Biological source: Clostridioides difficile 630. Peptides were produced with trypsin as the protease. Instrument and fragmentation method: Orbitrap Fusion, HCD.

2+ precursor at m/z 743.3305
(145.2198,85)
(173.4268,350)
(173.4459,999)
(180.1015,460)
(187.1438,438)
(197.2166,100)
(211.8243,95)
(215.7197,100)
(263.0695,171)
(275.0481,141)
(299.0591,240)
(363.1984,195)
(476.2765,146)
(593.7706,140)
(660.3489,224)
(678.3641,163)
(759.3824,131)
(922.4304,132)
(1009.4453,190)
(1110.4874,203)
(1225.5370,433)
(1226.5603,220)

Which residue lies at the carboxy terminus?
R, that is, arginine.

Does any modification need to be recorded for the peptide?
Yes, specifically oxidation on M2 and oxidation on W8.

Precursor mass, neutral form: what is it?
The expression (m/z − 1.00728) × 2 evaluates to 1484.646 Da.

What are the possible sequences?
IM(ox)DTSDEW(ox)ISTR (strong)

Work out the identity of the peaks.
{"y10+": 1225.5370, "y5-H2O+": 660.3489, "y9+": 1110.4874, "y3+": 363.1984, "y8+": 1009.4453, "y5+": 678.3641, "y4+": 476.2765, "y7+": 922.4304}

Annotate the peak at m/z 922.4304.
The peak at m/z 922.4304 is y7+: the last 7 residues (DEWISTR), charge 1+.

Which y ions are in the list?
y3, y4, y5, y7, y8, y9 and y10.

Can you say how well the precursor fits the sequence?
That is an error of +0.8 ppm, since the calculated m/z is 743.3299.